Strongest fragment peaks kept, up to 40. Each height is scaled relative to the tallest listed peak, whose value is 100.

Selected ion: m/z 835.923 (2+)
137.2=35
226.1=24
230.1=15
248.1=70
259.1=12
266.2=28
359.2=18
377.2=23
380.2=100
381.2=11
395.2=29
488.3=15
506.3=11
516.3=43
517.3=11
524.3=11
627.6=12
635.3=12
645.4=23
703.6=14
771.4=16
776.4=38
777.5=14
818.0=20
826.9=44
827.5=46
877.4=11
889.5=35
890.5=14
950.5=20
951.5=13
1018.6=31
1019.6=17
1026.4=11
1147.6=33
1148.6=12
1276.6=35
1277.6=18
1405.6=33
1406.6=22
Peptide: EK(+8)EEEELMEK(+8)PQK(+8), 0.99
Mods: a heavy SILAC label on K2, a heavy SILAC label on K10 and a heavy SILAC label on K13
Monoisotopic mass: 1669.8295 Da
Cleavages seen: 10 of 12
Source protein: Protein Red (IK, Q13123)
Protein positions: 182-194
Taxon: Homo sapiens
Precursor neutral mass: 1669.831 Da
Residues whose order the peaks leave open: P11-K13
Fragment ions:
137.2=35 [y1-H2O]
226.1=24 [n/a]
230.1=15 [n/a]
248.1=70 [b2-H2O]
259.1=12 [n/a]
266.2=28 [b2]
359.2=18 [n/a]
377.2=23 [b3-H2O]
380.2=100 [y3]
381.2=11 [y3 isotope]
395.2=29 [b3]
488.3=15 [n/a]
506.3=11 [b4-H2O]
516.3=43 [y4]
517.3=11 [y4 isotope]
524.3=11 [b4]
627.6=12 [n/a]
635.3=12 [b5-H2O]
645.4=23 [y5]
703.6=14 [y11 2+]
771.4=16 [y12 2+]
776.4=38 [y6]
777.5=14 [y6 isotope]
818.0=20 [n/a]
826.9=44 [precursor-H2O 2+]
827.5=46 [n/a]
877.4=11 [b7-H2O]
889.5=35 [y7]
890.5=14 [y7 isotope]
950.5=20 [n/a]
951.5=13 [n/a]
1018.6=31 [y8]
1019.6=17 [y8 isotope]
1026.4=11 [b8]
1147.6=33 [y9]
1148.6=12 [y9 isotope]
1276.6=35 [y10]
1277.6=18 [y10 isotope]
1405.6=33 [y11]
1406.6=22 [y11 isotope]

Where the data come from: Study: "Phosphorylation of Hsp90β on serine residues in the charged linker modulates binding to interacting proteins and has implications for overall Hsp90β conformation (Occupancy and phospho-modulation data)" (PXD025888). The sample analysed here came from Homo sapiens. Acquired on Orbitrap Fusion. Fragment tolerance: 0.5 m/z.